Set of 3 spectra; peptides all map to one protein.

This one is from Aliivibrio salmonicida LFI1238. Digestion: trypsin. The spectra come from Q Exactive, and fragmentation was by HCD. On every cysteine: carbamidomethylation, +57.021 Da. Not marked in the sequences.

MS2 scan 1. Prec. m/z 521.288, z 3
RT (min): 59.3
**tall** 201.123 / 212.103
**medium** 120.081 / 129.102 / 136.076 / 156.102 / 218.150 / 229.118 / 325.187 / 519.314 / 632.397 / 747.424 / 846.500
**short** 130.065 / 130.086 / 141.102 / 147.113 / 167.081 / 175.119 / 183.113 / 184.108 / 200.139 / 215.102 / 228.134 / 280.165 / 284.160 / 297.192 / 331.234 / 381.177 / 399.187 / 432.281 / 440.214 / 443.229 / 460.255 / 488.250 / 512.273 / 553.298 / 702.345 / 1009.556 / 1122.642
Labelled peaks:
mz,ion
147.113,y1 +K
218.150,y2 +A
331.234,y3 +I
432.281,y4 +T
519.314,y5 +S
632.397,y6 +L
747.424,y7 +D
846.500,y8 +V
1009.556,y9 +Y
1122.642,y10 +L
229.118,b2 +DI
440.214,b4 +PN
553.298,b5 +L
129.102,y1-18
130.086,y1-17
200.139,y2-18
201.123,a2
184.108,PN-28 internal
212.103,PN internal
215.102,VD internal
228.134,NL internal
325.187,IPN internal
488.250,PNLY internal
702.345,PNLYVD internal
136.076,imm. Y
Top candidate: DIPNLYVDLSTIAK
Confidence: 0.99

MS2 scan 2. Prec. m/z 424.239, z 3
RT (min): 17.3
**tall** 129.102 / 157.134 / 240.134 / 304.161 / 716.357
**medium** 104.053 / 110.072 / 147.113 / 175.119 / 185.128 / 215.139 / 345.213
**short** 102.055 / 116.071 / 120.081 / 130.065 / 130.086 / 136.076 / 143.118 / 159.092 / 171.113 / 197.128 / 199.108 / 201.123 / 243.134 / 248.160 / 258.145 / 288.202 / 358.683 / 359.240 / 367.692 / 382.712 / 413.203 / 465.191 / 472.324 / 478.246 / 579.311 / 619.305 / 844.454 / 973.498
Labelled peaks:
mz,ion
175.119,y1 +R
304.161,y2 +E
619.305,y5 +TVD
716.357,y6 +P
358.683,y6^2
844.454,y7 +K
973.498,y8 +E
579.311,y10^2 +AI
185.128,b2 +IA
478.246,y8-18^2
157.134,a2
171.113,PT-28 internal
199.108,PT internal
201.123,TV internal
215.139,IE-28 internal
240.134,EK-18 internal
243.134,IE internal
258.145,EK internal
413.203,PTVD internal
102.055,imm. E
Top candidate: IAIEKPTVDER
Confidence: 0.99

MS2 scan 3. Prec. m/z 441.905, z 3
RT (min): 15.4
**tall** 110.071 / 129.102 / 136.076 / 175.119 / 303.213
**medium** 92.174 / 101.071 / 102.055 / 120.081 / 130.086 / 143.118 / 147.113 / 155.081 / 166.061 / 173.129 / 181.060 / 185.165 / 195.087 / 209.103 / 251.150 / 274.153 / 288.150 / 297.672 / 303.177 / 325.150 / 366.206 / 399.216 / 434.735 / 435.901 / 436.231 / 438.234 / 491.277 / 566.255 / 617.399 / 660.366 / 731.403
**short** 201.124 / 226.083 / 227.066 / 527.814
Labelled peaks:
mz,ion
175.119,y1 +R
303.213,y2 +K
660.366,y5 +EID
731.403,y6 +A
366.206,y6^2
434.735,y7^2 +H
491.277,y8^2 +I
399.216,y10^3 +DV
226.083,b2-18
227.066,b2-17
325.150,b3-18
438.234,b4-18
288.150,b5-18^2
101.071,a1
435.901,precursor-18^3
436.231,precursor-17^3
209.103,HA internal
251.150,IH internal
102.055,imm. E
110.071,imm. H
Top candidate: QDVIHAEIDKR
Confidence: 0.99

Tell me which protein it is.
FAD:protein FMN transferase (VSAL_I0955, B6EIC9).

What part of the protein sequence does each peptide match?
QDVIHAEIDKR (60-70), DIPNLYVDLSTIAK (173-186), IAIEKPTVDER (227-237).

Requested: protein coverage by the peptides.
A total of 36 of 345 residues (10%).